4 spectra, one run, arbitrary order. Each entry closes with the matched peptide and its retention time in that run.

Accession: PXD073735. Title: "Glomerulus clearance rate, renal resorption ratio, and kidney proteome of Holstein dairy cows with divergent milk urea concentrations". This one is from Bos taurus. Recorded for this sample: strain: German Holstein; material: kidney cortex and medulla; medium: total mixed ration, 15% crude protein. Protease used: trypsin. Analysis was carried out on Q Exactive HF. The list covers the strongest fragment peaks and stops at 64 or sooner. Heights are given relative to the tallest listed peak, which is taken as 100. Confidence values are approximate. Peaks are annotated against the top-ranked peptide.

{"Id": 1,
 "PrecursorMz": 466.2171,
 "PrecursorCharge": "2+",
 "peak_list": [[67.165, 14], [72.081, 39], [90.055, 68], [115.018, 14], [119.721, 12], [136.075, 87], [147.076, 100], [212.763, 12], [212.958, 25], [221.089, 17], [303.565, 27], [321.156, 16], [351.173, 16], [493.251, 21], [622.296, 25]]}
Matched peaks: 147.076 y2, 136.075 imm Y, 90.055 y1, 72.081 imm V, 622.296 b7, 493.251 b6, 351.173 b4
What it could be:
#1 VGGHAAEYGA, 0.99
RT (min): 16.0

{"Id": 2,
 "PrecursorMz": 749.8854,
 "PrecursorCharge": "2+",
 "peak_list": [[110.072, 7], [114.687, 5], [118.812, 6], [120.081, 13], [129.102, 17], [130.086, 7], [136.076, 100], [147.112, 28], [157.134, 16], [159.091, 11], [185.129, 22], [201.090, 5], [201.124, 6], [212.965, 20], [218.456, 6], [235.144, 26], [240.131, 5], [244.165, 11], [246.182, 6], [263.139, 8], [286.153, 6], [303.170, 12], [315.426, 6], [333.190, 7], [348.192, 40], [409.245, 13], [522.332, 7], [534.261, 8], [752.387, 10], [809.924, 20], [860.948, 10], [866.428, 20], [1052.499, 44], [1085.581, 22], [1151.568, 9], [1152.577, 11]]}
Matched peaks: 136.076 imm Y, 1052.499 y8, 348.192 b3, 147.112 y1, 235.144 internal-YV-28, 185.129 b2, 866.428 y7, 129.102 y1-18, 157.134 a2, 409.245 y3, 1152.577 y9 M+1, 159.091 imm W, 752.387 y6, 1151.568 y9, 263.139 internal-YV, 522.332 y4, 130.086 y1-17, 246.182 y2
What it could be:
#1 LAYVWNN[Deamidated]DIYVK, 0.90
#2 LAYVWN[Deamidated]NDIYVK, 0.10
The site of the modification is ambiguous.
RT (min): 70.2

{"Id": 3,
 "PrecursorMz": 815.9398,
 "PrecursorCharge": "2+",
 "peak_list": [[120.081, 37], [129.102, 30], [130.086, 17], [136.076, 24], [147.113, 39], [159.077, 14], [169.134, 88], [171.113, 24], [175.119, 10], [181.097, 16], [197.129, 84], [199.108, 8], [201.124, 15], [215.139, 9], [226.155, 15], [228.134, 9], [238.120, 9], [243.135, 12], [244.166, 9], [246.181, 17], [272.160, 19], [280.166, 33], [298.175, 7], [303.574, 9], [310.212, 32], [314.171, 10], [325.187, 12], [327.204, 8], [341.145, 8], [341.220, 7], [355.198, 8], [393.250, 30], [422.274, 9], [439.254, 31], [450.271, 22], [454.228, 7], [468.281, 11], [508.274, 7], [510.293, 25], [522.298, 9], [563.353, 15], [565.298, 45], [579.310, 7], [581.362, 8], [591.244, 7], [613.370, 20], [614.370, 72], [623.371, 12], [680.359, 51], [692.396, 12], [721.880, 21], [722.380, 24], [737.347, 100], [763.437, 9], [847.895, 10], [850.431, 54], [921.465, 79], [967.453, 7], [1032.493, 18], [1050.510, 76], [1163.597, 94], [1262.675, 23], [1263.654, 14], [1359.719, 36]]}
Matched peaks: 737.347 y7, 1163.597 y11, 169.134 internal-PV-28, 197.129 internal-PV, 921.465 y9, 1050.510 y10, 850.431 y8, 680.359 y13^2, 565.298 y5, 147.113 y1, 120.081 imm F, 1359.719 y13, 280.166 internal-TPV-18, 310.212 internal-PVL, 439.254 internal-PVLQ[Deamidated], 129.102 y1-18, 393.250 y3, 510.293 internal-PVLQ[Deamidated]A, 171.113 b2, 722.380 y14-17^2, 1262.675 y12, 450.271 b5-18, 721.880 y14-18^2, 272.160 b3, 1032.493 y10-18, 130.086 y1-17, 246.181 y2, 181.097 internal-TP-18, 563.353 b6-18, 159.077 internal-GT, 692.396 b7-18, 243.135 internal-LQ[Deamidated], 468.281 b5, 314.171 internal-LQ[Deamidated]A, 763.437 b8-18, 244.166 a3, 215.139 internal-LQ[Deamidated]-28, 581.362 b6, 199.108 internal-TP, 355.198 internal-GTPV, 508.274 y4, 298.175 internal-TPV
What it could be:
#1 LGTPVLQ[Deamidated]ALGDGDFVK, 0.99
RT (min): 79.8

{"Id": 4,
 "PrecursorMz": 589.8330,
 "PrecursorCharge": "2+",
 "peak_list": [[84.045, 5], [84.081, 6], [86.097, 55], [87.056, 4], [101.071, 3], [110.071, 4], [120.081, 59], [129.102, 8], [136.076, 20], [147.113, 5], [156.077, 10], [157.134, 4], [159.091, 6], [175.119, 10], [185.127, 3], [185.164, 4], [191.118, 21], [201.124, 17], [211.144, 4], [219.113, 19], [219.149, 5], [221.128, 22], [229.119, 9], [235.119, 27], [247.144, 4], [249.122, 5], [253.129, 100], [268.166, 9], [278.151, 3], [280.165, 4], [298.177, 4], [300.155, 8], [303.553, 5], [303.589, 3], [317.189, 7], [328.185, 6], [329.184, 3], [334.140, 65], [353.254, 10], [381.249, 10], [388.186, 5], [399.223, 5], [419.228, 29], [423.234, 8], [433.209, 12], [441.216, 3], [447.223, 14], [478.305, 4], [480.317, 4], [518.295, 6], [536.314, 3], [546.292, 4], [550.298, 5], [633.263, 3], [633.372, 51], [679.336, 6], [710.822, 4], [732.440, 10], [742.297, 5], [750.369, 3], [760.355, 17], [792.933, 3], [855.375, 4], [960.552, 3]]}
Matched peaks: 253.129 y2, 334.140 b3, 120.081 imm F, 86.097 imm L/I, 633.372 y6, 419.228 a4, 235.119 y2-18, 191.118 a2, 219.113 b2, 201.124 internal-DI-28, 447.223 b4, 156.077 y1, 381.249 internal-PLGL, 732.440 y7, 268.166 internal-PLG, 229.119 internal-DI, 300.155 internal-ADI, 423.234 y4, 317.189 y6^2, 518.295 a5, 328.185 internal-DIV, 399.223 internal-ADIV, 478.305 internal-PLGLP, 211.144 internal-PL, 546.292 b5, 110.071 imm H, 536.314 y5, 960.552 y9
What it could be:
#1 FADIVPLGLPH, 0.99
RT (min): 79.0